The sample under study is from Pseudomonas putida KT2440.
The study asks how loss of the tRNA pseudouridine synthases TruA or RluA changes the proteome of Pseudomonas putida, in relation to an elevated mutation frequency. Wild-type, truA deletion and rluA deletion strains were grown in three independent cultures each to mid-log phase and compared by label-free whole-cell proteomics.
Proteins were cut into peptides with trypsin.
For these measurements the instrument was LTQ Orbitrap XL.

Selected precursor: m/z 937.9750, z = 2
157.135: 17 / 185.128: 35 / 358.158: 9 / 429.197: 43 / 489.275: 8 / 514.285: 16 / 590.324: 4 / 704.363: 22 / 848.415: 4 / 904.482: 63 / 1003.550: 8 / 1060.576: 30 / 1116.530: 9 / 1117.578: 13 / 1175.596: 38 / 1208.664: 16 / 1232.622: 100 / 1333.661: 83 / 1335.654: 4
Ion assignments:
y4 489.275
y5 +T 590.324
y6 +N 704.363
y8 +SL 904.482
y9 +V 1003.550
y10 +G 1060.576
y11 +N(+0.98) 1175.596
y12 +G 1232.622
y13 +T 1333.661
b2 +AL 185.128
b4 +ED 429.197
a2 157.135
internal LED 358.158
Possible sequences:
  ALEDLTGN(+0.98)GVSLNTSLNR, almost certain
Mods: deamidation on N8 | Formula: C77H131N23O31 | Explained intensity: 88% | Bond coverage: 11 of 17 | From protein: Carbamoyltransferase (PP_4944, Q88D83) | Order not fixed by the main ion series: A1-L2, E3-D4, S11-L12, S15-R18